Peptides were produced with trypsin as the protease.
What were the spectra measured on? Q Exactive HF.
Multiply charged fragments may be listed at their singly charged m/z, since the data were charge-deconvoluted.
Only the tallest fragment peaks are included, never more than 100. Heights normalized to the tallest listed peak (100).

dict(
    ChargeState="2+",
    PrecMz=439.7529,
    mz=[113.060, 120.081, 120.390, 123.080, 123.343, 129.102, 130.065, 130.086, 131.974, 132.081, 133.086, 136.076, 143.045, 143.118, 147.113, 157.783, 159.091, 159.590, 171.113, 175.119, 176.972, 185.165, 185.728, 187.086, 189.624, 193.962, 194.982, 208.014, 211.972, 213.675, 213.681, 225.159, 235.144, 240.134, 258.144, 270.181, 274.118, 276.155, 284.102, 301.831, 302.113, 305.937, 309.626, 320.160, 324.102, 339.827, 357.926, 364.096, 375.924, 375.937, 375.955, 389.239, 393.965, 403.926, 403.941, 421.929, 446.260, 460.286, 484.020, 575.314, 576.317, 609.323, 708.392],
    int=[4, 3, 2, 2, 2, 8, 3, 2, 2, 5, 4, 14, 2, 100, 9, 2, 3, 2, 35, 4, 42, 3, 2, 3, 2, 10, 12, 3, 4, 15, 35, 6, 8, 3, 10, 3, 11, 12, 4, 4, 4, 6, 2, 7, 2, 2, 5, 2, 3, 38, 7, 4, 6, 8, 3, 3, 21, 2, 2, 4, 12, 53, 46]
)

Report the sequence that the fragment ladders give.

Precursor neutral mass is 877.491 Da (m/z 439.7529, charge state 2+).

y ions in order from the C-terminus, measured from water plus a proton (19.018):
y1 147.113: +128.095 = K
y2 276.155: +129.042 = E
y3 389.239: +113.084 = L/I
y4 446.260: +57.021 = G
y5 609.323: +163.063 = Y
y6 708.392: +99.069 = V
Step from the last y ion to MH+: 170.11 = possibly A + V, or G + L/I

Reading from the N-terminal end, the b series starts at a proton (1.007):
b2 171.113: +170.106 = possibly A + V, or G + L/I
b3 270.181: +99.068 = V

From these steps alone: <170.106>VYGLEK. Read L as L or I.

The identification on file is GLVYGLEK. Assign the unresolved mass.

Gap 170.106 -> GL (170.106)
Its calculated mass is 877.491 Da, and the precursor gives 877.491.

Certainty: 0.99
Marked peaks:
| m/z | ion |
|---|---|
| 143.118 | a(2) |
| 609.323 | y(5) |
| 708.392 | y(6) |
| 171.113 | b(2) |
| 446.260 | y(4) |
| 136.076 | imm(Y) |
| 276.155 | y(2) |
| 258.144 | y(2)-H2O |
| 147.113 | y(1) |
| 129.102 | y(1)-H2O |
| 320.160 | VYG internal |
| 389.239 | y(3) |
| 270.181 | b(3) |
| 130.086 | y(1)-NH3 |